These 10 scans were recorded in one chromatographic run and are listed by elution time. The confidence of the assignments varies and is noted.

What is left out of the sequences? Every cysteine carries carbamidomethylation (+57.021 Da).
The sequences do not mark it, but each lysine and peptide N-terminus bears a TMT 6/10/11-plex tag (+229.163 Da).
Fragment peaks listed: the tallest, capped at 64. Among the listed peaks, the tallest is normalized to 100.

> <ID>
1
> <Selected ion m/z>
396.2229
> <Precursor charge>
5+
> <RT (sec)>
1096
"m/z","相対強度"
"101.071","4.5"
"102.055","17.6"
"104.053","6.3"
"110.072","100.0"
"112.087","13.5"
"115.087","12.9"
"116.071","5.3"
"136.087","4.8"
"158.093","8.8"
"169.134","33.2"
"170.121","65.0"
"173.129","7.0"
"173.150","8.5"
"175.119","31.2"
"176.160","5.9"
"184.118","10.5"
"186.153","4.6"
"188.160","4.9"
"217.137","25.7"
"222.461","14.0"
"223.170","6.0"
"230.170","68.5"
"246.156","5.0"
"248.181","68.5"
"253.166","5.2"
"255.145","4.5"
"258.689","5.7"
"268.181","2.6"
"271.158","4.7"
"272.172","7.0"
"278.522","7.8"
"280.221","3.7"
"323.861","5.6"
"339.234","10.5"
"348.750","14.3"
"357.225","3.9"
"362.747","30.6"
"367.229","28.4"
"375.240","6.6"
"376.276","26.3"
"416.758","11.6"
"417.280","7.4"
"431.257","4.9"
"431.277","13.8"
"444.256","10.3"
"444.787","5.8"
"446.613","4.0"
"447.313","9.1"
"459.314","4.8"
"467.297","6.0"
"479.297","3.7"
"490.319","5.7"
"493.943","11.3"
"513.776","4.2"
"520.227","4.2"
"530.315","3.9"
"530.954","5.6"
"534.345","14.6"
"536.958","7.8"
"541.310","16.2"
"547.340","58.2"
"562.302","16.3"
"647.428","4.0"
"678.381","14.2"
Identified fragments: 175.119: y1+ +R, 246.156: y2+ +A, 444.256: y4+ +PT, 541.310: y5+ +P, 271.158: y5++, 513.776: y10++, 562.302: y11++ +P, 493.943: y14+++ +SLR, 536.958: y15+++ +E, 367.229: b1+ +H, 184.118: b1++, 158.093: y1-NH3+, 678.381: b4-H2O+, 339.234: a1+, 357.225: int(SLR), 101.071: Imm-Q, 102.055: Imm-E, 110.072: Imm-H, 112.087: Imm-R-NH3, 230.170: tag ion
ID: HESLRPGGQSRPPTAR at M+2, high
Molecular formula: C80[13C]4H140N29[15N]O25
Observed mass: 1976.078 Da (M+2 peak)

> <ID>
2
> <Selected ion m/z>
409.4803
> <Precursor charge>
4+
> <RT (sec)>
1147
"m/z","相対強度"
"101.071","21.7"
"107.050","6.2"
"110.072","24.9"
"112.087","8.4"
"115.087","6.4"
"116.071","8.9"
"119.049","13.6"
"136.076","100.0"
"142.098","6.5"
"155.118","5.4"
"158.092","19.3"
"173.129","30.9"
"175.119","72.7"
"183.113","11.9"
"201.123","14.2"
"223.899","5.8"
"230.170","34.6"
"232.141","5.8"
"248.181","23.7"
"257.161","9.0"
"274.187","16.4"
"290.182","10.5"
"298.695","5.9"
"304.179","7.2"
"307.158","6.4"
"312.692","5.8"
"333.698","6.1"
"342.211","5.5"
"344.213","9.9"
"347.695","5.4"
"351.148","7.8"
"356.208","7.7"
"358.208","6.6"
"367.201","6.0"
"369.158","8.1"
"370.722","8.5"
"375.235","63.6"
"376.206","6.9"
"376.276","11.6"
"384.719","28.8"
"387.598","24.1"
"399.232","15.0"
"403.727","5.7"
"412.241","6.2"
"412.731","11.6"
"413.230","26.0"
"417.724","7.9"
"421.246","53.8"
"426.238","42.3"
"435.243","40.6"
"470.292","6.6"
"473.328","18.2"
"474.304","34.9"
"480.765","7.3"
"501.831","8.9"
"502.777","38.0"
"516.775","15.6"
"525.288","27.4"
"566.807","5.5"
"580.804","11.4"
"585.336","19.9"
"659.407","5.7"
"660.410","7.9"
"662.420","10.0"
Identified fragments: 175.119: y1+ +R, 274.187: y2+ +V, 375.235: y3+ +T, 474.304: y4+ +V, 312.692: b3++ +RTH, 356.208: b4++ +S, 384.719: b5++ +G, 435.243: b6++ +T, 516.775: b7++ +Y, 580.804: b8++ +Q, 158.092: y1-NH3+, 257.161: y2-NH3+, 358.208: y3-NH3+, 585.336: y5-NH3+, 470.292: b2-NH3+, 304.179: b3-NH3++, 347.695: b4-NH3++, 376.206: b5-NH3++, 426.238: b6-H2O++, 173.129: int(VT-CO), 183.113: int(VT-H2O), 201.123: int(VT), 101.071: Imm-Q, 110.072: Imm-H, 112.087: Imm-R-NH3, 136.076: Imm-Y, 230.170: tag ion
ID: RTHSGTYQVTVR at M+1, high
Molecular formula: C67[13C]4H117N22[15N]O21
Observed mass: 1633.892 Da (M+1 peak)

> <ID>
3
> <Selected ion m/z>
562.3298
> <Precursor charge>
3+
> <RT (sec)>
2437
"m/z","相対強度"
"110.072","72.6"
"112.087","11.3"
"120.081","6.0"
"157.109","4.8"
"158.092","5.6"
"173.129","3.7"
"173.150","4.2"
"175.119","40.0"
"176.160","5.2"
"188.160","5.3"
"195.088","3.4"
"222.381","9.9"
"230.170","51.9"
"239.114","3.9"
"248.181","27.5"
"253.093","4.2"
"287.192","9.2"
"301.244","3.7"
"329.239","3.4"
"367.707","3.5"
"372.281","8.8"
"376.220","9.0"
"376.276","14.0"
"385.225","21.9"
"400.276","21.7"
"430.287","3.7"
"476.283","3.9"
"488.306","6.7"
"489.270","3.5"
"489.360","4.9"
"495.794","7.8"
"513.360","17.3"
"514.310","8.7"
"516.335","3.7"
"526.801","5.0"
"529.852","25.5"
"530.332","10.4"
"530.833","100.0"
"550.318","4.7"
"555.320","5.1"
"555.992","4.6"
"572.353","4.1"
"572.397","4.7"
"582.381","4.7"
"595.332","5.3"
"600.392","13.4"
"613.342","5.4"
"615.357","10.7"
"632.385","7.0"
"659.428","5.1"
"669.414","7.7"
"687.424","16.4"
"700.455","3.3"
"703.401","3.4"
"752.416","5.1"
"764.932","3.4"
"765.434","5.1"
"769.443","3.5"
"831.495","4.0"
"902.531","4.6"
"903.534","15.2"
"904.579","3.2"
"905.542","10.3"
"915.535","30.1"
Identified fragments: 175.119: y1+ +R, 632.385: y5+, 769.443: y6+ +H, 385.225: y6++, 287.192: b1+ +G, 400.276: b2+ +L, 513.360: b3+ +L, 600.392: b4+ +S, 687.424: b5+ +S, 915.535: b7+ +LD, 526.801: b8++ +H, 157.109: y1-H2O+, 158.092: y1-NH3+, 514.310: y4-NH3+, 615.357: y5-NH3+, 752.416: y6-NH3+, 376.220: y6-H2O++, 582.381: b4-H2O+, 669.414: b5-H2O+, 372.281: a2+, 572.397: a4+, 659.428: a5+, 555.992: prec-H2O+++, 239.114: int(HT), 253.093: int(DH), 110.072: Imm-H, 112.087: Imm-R-NH3, 230.170: tag ion
ID: GLLSSLDHTSIRR at M+1, high
Molecular formula: C69[13C]4H127N22[15N]O22
Observed mass: 1683.968 Da (M+1 peak)

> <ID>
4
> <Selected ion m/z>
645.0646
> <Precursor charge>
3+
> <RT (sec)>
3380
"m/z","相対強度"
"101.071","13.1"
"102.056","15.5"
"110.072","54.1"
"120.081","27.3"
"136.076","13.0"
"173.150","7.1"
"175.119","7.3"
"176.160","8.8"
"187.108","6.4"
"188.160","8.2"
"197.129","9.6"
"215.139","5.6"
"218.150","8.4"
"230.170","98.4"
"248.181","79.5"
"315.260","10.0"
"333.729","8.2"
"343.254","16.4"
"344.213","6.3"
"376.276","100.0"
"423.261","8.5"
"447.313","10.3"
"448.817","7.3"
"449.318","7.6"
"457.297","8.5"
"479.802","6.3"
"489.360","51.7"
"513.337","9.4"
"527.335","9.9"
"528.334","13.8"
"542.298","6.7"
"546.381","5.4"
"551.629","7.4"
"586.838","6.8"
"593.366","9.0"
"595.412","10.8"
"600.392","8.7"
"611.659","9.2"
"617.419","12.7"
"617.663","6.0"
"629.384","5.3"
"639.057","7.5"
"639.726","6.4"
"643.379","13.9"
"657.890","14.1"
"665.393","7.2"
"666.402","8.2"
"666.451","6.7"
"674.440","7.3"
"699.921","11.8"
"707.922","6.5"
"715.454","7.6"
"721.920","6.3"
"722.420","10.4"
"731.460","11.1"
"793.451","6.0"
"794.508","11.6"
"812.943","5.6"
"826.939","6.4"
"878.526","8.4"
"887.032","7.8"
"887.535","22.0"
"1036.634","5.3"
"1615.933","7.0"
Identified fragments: 376.276: y1+ +K, 489.360: y2+ +I, 617.419: y3+ +Q, 731.460: y4+ +N, 878.526: y5+ +F, 343.254: b1+ +I, 527.335: b7++, 657.890: b9++ +FN, 721.920: b10++ +Q, 600.392: y3-NH3+, 595.412: b3-NH3+, 666.451: b4-NH3+, 333.729: b4-NH3++, 794.508: b5-NH3+, 1036.634: b7-NH3+, 315.260: a1+, 101.071: Imm-Q, 102.056: Imm-E, 120.081: Imm-F, 230.170: tag ion, 722.420: b10++ M+1
ID: ILRAQLEFNQIK at M+2, high
Molecular formula: C83[13C]8H153N21[15N]2O22
Observed mass: 1932.172 Da (M+2 peak)

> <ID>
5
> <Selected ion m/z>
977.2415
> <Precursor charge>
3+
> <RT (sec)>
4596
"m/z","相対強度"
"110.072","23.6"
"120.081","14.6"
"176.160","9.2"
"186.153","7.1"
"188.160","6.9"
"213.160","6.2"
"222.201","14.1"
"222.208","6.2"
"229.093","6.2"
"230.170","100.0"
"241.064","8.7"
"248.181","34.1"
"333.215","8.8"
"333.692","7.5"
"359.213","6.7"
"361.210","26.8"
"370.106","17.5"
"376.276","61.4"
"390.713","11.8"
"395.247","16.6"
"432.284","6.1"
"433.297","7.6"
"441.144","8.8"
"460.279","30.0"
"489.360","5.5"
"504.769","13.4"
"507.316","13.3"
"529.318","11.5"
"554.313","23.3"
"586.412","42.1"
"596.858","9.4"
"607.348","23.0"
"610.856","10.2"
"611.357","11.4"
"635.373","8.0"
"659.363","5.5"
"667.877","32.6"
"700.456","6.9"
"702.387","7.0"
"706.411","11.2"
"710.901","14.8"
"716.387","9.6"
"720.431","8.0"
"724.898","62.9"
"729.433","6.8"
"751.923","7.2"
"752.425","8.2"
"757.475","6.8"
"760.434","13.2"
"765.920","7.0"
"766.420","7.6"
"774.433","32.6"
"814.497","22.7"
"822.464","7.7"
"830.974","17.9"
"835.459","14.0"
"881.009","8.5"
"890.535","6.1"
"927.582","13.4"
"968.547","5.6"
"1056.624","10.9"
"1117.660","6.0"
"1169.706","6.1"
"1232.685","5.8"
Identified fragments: 376.276: y1+ +K, 489.360: y2+ +L, 586.412: y3+ +P, 700.456: y4+ +N, 757.475: y5+ +G, 814.497: y6+ +G, 927.582: y7+ +L, 1056.624: y8+ +E, 1169.706: y9+ +I, 752.425: y19+++, 395.247: b3++ +KSD, 554.313: b6++ +FNG, 610.856: b7++ +L, 667.877: b8++ +N, 724.898: b9++ +N, 774.433: b10++ +V, 830.974: b11++ +L, 659.363: b8-NH3++, 716.387: b9-NH3++, 765.920: b10-NH3++, 822.464: b11-NH3++, 213.160: int(VL), 229.093: int(NN), 120.081: Imm-F, 230.170: tag ion, 611.357: b7++ M+1, 766.420: b10-NH3++ M+1
ID: KSDFNGLNNVLVIELGGNPLK at M+1, high
Molecular formula: C124[13C]12H225N30[15N]3O37
Observed mass: 2928.703 Da (M+1 peak)

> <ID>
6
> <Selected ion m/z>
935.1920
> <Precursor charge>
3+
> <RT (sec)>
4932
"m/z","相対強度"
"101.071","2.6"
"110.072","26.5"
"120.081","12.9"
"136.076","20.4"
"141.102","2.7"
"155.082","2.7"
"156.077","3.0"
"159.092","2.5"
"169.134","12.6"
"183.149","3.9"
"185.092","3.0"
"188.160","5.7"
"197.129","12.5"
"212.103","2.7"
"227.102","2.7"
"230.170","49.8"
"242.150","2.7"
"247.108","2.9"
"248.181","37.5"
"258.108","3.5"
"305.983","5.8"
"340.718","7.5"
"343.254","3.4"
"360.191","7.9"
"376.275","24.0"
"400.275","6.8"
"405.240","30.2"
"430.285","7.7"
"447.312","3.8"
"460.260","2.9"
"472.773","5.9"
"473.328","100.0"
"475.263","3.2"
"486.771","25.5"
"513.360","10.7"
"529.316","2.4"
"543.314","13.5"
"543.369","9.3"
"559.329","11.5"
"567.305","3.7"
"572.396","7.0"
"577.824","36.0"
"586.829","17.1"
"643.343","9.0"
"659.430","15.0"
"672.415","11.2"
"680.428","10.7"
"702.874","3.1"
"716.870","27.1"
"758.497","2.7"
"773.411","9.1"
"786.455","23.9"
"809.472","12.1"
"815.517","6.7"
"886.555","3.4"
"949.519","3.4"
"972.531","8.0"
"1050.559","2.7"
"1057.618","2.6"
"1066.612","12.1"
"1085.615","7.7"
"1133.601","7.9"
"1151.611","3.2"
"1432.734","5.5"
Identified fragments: none
ID: none found
Observed mass: 2802.554 Da

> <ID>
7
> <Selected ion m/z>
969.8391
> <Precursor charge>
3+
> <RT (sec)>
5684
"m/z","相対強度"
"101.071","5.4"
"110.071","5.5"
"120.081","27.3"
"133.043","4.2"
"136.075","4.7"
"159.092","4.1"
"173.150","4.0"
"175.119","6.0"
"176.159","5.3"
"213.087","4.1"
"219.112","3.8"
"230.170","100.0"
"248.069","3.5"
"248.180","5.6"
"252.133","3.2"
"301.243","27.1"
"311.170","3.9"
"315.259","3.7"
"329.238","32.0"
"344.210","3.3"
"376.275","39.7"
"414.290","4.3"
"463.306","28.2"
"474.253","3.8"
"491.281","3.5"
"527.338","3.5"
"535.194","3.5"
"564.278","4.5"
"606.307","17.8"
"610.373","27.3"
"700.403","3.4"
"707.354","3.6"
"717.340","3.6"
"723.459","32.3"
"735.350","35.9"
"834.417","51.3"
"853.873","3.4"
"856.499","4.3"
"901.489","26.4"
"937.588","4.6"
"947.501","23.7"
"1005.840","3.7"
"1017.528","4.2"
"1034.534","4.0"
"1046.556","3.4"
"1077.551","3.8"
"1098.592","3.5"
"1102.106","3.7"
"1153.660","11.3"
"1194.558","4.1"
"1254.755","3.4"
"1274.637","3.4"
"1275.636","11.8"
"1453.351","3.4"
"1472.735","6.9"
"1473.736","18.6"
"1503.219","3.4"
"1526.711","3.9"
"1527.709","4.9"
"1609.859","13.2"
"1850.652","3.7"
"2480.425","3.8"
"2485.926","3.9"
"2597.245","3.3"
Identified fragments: 376.275: y1+ +K, 463.306: y2+ +S, 610.373: y3+ +F, 723.459: y4+ +L, 937.588: y6+ +TL, 1153.660: y8+ +TD, 344.210: b1+ +N, 491.281: b2+ +F, 606.307: b3+ +D, 735.350: b4+ +E, 834.417: b5+ +V, 947.501: b6+ +I, 1034.534: b7+ +S, 1194.558: b8+ +C, 1526.711: b11+ +FAN, 474.253: b2-NH3+, 717.340: b4-H2O+, 707.354: a4+, 219.112: int(FA), 248.069: int(SC), 101.071: Imm-Q, 120.081: Imm-F, 133.043: Imm-C(cam), 230.170: tag ion, 1527.709: b11+ M+1
ID: NFDEVISCFANVQTDTLLFSK at M+1, fairly high / NFDEVISCFAN(+0.98)VQTDTLLFSK, very low
Molecular formula: C125[13C]8H206N28[15N]2O40S
Observed mass: 2906.495 Da (M+1 peak)

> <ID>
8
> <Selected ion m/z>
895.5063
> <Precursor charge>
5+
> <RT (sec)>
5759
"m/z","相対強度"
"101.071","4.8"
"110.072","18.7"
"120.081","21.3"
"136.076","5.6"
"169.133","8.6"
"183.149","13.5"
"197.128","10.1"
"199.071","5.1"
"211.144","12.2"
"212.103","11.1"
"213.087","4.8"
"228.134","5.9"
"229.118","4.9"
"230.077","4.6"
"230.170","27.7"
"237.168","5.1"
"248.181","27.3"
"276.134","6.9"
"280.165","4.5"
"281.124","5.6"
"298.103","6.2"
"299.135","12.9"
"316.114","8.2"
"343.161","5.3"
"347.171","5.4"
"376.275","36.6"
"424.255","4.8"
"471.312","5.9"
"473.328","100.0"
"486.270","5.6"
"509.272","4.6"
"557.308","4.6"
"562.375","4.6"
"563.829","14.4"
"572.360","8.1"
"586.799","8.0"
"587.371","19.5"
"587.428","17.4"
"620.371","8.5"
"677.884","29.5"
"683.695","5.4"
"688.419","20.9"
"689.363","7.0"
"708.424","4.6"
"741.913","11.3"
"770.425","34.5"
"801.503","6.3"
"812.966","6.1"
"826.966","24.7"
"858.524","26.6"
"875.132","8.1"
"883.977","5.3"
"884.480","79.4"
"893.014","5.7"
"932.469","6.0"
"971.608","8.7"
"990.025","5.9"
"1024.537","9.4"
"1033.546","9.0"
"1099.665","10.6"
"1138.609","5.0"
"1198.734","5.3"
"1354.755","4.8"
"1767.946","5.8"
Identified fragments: 376.275: y1+ +K, 473.328: y2+ +P, 237.168: y2++, 587.371: y3+ +N, 688.419: y4+ +T, 801.503: y5+ +L, 858.524: y6+ +G, 971.608: y7+ +L, 1099.665: y8+ +Q, 1198.734: y9+ +V, 587.428: b1+ +K, 563.829: b6++, 620.371: b7++ +L, 1354.755: b8+ +D, 677.884: b8++, 741.913: b9++ +Q, 770.425: b10++ +G, 826.966: b11++ +I, 1767.946: b12+ +D, 884.480: b12++, 990.025: b14++ +PN, 1033.546: b15++ +S, 1138.609: b17++ +PL, 1024.537: b15-H2O++, 169.133: int(PV-CO), 183.149: int(PL-CO), 197.128: int(PV), 211.144: int(PL), 212.103: int(PN), 213.087: int(DP), 228.134: int(VQ), 229.118: int(LD), 230.077: int(DN), 276.134: int(FQ), 281.124: int(PNS-H2O), 299.135: int(PNS), 343.161: int(LDN), 347.171: int(FQA), 424.255: int(PVVQ), 486.270: int(PLFQ), 509.272: int(PNSPL), 557.308: int(PLFQA), 101.071: Imm-Q, 120.081: Imm-F, 230.170: tag ion
ID: KPSPEELDQGIDPNSPLFQAILDNPVVQLGLTNPK at M+2, fairly high / KPSPEELDQGIDPNSPLFQAILDN(+0.98)PVVQLGLTNPK at M+1, very low
Molecular formula: C193[13C]12H331N46[15N]3O61
Observed mass: 4472.495 Da (M+2 peak)

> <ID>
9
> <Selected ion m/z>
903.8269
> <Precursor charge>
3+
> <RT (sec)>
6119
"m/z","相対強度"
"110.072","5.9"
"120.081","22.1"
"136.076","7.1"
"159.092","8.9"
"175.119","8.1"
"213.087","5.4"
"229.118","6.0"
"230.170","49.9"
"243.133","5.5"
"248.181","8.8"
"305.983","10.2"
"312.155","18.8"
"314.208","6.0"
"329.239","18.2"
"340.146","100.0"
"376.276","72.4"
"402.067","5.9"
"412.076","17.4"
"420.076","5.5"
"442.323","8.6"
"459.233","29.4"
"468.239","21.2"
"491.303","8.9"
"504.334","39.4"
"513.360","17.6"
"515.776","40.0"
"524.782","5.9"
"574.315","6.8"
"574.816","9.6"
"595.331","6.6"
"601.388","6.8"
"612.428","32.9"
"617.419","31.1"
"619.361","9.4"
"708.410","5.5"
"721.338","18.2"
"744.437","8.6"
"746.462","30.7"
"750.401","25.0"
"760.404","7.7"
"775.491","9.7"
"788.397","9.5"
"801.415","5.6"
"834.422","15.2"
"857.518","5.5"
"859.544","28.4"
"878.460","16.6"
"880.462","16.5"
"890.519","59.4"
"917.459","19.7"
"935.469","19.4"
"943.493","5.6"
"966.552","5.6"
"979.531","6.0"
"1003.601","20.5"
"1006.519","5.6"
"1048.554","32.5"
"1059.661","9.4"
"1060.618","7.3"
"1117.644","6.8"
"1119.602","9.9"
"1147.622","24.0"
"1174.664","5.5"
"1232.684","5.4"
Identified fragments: 376.276: y1+ +K, 491.303: y2+ +D, 619.361: y3+ +Q, 750.401: y4+ +M, 878.460: y5+ +Q, 1006.519: y6+ +Q, 1119.602: y7+ +L, 1232.684: y8+ +L, 721.338: b4+, 834.422: b5+ +I, 935.469: b6+ +T, 1048.554: b7+ +L, 1147.622: b8+ +V, 917.459: b6-H2O+, 314.208: int(TLV), 230.170: tag ion
ID: TM(+15.99)QDITLVVETLLQQMQDK at M+1, high
Molecular formula: C111[13C]8H204N26[15N]2O38S2
Observed mass: 2708.459 Da (M+1 peak)

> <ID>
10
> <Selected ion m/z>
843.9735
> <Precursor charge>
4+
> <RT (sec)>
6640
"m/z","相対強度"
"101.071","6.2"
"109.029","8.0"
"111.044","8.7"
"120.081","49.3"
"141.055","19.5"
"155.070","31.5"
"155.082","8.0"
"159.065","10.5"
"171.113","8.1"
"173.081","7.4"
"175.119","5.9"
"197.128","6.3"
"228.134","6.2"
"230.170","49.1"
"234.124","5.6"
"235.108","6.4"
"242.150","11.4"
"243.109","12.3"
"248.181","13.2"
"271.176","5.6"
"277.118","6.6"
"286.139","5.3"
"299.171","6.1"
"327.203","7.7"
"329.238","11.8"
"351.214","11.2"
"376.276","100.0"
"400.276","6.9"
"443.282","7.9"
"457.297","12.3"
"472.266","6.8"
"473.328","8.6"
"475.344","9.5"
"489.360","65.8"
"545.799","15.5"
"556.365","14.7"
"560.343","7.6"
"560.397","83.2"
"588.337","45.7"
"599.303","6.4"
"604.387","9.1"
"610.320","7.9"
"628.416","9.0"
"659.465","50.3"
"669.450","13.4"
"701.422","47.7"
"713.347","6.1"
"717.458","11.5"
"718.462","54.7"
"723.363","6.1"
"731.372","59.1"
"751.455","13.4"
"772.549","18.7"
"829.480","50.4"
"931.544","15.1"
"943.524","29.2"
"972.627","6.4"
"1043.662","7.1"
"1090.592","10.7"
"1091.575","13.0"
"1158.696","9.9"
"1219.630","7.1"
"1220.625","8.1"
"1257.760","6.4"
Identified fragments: 376.276: y1+ +K, 489.360: y2+ +L, 560.397: y3+ +A, 659.465: y4+ +V, 772.549: y5+ +L, 972.627: y7+ +EA, 1043.662: y8+ +A, 1158.696: y9+ +D, 1257.760: y10+ +V, 329.238: b1+ +V, 400.276: b2+ +A, 457.297: b3+ +G, 588.337: b4+ +M, 701.422: b5+ +L, 829.480: b6+ +Q, 943.524: b7+ +N, 1090.592: b8+ +F, 1219.630: b9+ +E, 560.343: a4+, 171.113: int(AV), 228.134: int(GGL), 242.150: int(LQ), 243.109: int(QN), 277.118: int(FE), 286.139: int(VDA), 299.171: int(IAGG), 327.203: int(AAIA), 101.071: Imm-Q, 120.081: Imm-F, 230.170: tag ion, 1220.625: b9+ M+1
ID: VAGMLQNFEGNAVAAIAGGLVDAEALVALK at M+2, fairly high / VAGMLQNFEGN(+0.98)AVAAIAGGLVDAEALVALK at M+1, very low
Molecular formula: C145[13C]8H254N36[15N]2O44S
Observed mass: 3371.865 Da (M+2 peak)

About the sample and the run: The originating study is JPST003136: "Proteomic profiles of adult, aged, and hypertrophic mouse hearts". Origin (species): Mus musculus. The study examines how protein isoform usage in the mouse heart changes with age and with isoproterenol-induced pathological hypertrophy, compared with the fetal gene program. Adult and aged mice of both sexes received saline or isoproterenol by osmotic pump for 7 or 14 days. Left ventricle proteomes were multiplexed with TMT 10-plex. Experimental condition: strain: C57BL/6J; material: heart left ventricle. Digestion enzyme: trypsin. The fragmentation method was HCD, and the measurements were made on Q Exactive.